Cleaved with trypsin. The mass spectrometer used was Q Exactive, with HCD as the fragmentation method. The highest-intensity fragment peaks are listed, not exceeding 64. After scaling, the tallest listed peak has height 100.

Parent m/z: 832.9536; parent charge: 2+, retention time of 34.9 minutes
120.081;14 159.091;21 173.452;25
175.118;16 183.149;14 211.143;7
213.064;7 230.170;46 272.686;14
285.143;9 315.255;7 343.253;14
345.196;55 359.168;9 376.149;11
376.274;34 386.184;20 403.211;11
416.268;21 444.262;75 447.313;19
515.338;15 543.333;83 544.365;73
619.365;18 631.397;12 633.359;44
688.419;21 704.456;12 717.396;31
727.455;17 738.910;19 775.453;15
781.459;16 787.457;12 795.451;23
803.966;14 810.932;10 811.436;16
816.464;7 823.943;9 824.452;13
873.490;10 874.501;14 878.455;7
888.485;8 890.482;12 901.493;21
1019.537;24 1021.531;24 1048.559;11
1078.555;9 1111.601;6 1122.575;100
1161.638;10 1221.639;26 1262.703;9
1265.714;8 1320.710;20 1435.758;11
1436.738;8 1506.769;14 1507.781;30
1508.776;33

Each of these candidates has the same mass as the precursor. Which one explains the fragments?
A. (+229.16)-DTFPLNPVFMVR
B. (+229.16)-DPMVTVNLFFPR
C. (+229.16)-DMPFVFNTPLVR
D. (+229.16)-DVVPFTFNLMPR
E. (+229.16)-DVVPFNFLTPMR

Best fit: E
Matching the b and y ions to the spectrum gives 3 for A, 3 for B, 3 for C, 12 for D and 14 for E.

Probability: 99%
Fragment matches: 175.118 [y1]; 403.211 [y3]; 878.455 [y7]; 1122.575 [y9]; 1221.639 [y10]; 1320.710 [y11]; 345.196 [b1]; 444.262 [b2]; 543.333 [b3]; 787.457 [b5]; 901.493 [b6]; 1048.559 [b7]; 1161.638 [b8]; 1262.703 [b9]; 386.184 [y3-NH3]; 416.268 [a2]; 515.338 [a3]; 823.943 [prec-H2O(2+)]; 824.452 [prec-NH3(2+)]; 359.168 [int(PFN)]; 120.081 [immonium F]; 230.170 [whole tag]